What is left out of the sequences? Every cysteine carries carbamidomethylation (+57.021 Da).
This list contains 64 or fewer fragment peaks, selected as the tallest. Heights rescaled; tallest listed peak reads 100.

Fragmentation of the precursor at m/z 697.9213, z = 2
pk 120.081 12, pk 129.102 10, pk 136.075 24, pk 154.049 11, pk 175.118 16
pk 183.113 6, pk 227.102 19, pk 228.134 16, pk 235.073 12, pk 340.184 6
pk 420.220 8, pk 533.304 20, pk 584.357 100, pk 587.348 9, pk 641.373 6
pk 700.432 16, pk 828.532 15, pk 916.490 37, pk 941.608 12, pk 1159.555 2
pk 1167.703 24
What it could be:
- LNPELKIEGLLR [very high, 99%]
Modified residues: none
Elemental formula: C63H111N17O18
Theoretical neutral mass: 1393.8293 Da
Intensity explained: 63%
Bonds covered: 7 of 11
Organism: Pseudomonas putida
Fragment annotation:
* 175.118 = y1+
* 227.102 = internal PE
* 228.134 = b2+
* 340.184 = internal PEL
* 584.357 = y10++
* 587.348 = y5+
* 641.373 = y11++
* 700.432 = y6+
* 828.532 = y7+
* 941.608 = y8+
* 1167.703 = y10+

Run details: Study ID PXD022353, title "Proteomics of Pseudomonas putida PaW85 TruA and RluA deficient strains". Taxon: Pseudomonas putida KT2440. Protease for the digest: trypsin. The experiment used LTQ Orbitrap XL as its mass spectrometer.